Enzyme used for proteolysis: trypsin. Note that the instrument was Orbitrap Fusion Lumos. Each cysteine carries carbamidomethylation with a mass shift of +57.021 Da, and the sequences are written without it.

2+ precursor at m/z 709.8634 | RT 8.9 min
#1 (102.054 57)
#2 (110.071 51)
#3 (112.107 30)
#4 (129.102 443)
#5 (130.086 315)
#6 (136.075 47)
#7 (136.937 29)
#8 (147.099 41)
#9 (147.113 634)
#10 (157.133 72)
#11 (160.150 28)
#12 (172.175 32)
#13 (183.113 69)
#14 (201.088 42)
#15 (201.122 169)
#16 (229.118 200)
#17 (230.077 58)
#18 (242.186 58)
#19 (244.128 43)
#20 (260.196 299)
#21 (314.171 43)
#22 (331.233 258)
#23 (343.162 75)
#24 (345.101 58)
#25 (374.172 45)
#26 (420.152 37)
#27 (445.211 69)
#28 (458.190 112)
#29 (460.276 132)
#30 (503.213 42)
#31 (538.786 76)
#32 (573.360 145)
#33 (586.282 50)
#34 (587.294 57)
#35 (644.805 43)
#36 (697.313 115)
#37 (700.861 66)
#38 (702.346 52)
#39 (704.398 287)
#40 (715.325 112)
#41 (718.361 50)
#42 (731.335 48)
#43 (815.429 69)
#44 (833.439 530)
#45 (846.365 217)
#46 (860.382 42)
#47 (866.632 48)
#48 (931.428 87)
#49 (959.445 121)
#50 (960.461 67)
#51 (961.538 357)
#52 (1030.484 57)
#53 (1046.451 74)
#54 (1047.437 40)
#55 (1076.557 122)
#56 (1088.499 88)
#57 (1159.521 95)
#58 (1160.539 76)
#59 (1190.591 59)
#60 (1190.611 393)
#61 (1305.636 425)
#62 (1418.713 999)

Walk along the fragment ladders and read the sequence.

From precursor m/z 709.8634 and charge 2+, the neutral mass comes to 1417.712 Da.

Here is the y series, read from the C-terminus and starting from water plus a proton (19.018):
y1 147.113: +128.095 = K
y2 260.196: +113.083 = L/I
y3 331.233: +71.037 = A
y4 460.276: +129.043 = E
y5 573.360: +113.084 = L/I
y6 704.398: +131.038 = M
y7 833.439: +129.041 = E
y8 961.538: +128.099 = K
y9 1076.557: +115.019 = D
y10 1190.611: +114.054 = N
y11 1305.636: +115.025 = D
From the last y ion up to MH+: 113.08 = L/I

Stepping through the b ions from the N-terminus, beginning from a proton (1.007):
b2 229.118: +228.111 = a gap that could be D + L/I, or E + V, or M + P
b3 343.162: +114.044 = N
b4 458.190: +115.028 = D
b5 586.282: +128.092 = K
b6 715.325: +129.043 = E
b7 846.365: +131.040 = M
b8 959.445: +113.080 = L/I
b9 1088.499: +129.054 = E
b10 1159.521: +71.022 = A
Spacing between the final b ion and MH+ minus water: 241.19 = a gap that could be K + L/I

Matched to LDNDKEMLEALK, 1417.712 Da calc. The steps do not tell L from I, so the letters chosen there are not shown by the ladders.

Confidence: 99%
Ion assignments: 147.113 -> y1; 260.196 -> y2; 331.233 -> y3; 460.276 -> y4; 573.360 -> y5; 704.398 -> y6; 833.439 -> y7; 961.538 -> y8; 1076.557 -> y9; 538.786 -> y9++; 1190.611 -> y10; 1305.636 -> y11; 229.118 -> b2; 343.162 -> b3; 458.190 -> b4; 586.282 -> b5; 715.325 -> b6; 846.365 -> b7; 959.445 -> b8; 1088.499 -> b9; 1159.521 -> b10; 129.102 -> y1-H2O; 130.086 -> y1-NH3; 242.186 -> y2-H2O; 815.429 -> y7-H2O; 587.294 -> y10-NH3++; 644.805 -> y11-NH3++; 697.313 -> b6-H2O; 201.122 -> a2; 700.861 -> p-H2O++; 1418.713 -> p; 201.088 -> int. EA; 230.077 -> int. DN; 244.128 -> int. DK; 314.171 -> int. LEA; 345.101 -> int. DND; 374.172 -> int. EML; 445.211 -> int. MLEA; 503.213 -> int. EMLE; 102.054 -> immonium E